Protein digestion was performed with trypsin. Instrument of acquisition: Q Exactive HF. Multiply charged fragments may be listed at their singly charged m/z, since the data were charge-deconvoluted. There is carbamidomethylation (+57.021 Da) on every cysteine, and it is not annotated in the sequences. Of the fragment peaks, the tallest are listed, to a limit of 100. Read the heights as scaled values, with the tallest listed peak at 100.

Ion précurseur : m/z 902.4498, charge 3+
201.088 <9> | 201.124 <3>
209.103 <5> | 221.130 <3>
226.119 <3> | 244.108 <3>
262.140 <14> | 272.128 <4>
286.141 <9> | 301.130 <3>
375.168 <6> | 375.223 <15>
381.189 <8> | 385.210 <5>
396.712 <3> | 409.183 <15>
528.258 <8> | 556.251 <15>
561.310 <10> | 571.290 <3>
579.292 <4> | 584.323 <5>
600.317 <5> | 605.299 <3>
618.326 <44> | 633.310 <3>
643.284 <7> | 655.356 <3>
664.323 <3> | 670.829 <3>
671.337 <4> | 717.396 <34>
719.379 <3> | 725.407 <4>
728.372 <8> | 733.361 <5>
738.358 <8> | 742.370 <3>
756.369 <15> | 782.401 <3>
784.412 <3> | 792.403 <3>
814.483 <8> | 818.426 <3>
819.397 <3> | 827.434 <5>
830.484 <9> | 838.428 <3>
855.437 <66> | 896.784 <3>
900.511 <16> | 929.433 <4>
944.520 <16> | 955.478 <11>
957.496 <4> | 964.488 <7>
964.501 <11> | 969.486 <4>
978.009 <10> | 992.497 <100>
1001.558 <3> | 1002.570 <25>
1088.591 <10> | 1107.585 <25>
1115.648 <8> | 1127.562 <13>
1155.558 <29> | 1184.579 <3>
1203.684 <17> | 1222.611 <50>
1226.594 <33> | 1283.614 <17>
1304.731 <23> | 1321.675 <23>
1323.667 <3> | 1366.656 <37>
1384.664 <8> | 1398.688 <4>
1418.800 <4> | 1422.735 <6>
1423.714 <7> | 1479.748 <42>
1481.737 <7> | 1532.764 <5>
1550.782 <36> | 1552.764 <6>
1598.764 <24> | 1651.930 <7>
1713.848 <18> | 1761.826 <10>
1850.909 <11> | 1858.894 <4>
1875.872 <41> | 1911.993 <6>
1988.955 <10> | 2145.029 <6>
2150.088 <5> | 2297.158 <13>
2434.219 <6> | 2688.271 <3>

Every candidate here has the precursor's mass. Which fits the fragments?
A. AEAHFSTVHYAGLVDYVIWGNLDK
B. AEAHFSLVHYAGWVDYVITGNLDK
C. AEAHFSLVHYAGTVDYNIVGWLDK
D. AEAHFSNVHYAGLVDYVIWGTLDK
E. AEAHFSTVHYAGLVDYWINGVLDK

Answer: C, AEAHFSLVHYAGTVDYNIVGWLDK.

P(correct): 99%
Ion assignments: 201.09 is b2, 201.12 is int. SL, 209.10 is int. AH, 244.11 is int. GW, 262.14 is y2, 272.13 is b3, 301.13 is int. HY, 375.22 is y3, 381.19 is a4, 409.18 is b4, 528.26 is a5, 556.25 is b5, 561.31 is y4, 600.32 is y5-H2O, 618.33 is y5, 633.31 is b12-H2O^2+, 643.28 is b6, 717.40 is y6, 728.37 is a7, 733.36 is b14-H2O^2+, 738.36 is b7-H2O, 742.37 is b14^2+, 756.37 is b7, 830.48 is y7, 855.44 is b8, 896.78 is parent-NH3^3+, 929.43 is b17-H2O^2+, 944.52 is y8, 964.50 is a9, 992.50 is b9, 1107.59 is y9, 1127.56 is a10, 1155.56 is b10, 1222.61 is y10, 1226.59 is b11, 1283.61 is b12, 1321.68 is y11, 1366.66 is b13-H2O, 1384.66 is b13, 1422.74 is y12, 1479.75 is y13, 1532.76 is y14-H2O, 1550.78 is y14, 1598.76 is b15, 1713.85 is y15, 1761.83 is b16, 1850.91 is y16, 1875.87 is b17, 1988.96 is b18, 2145.03 is b20, 2150.09 is y19, 2297.16 is y20, 2434.22 is y21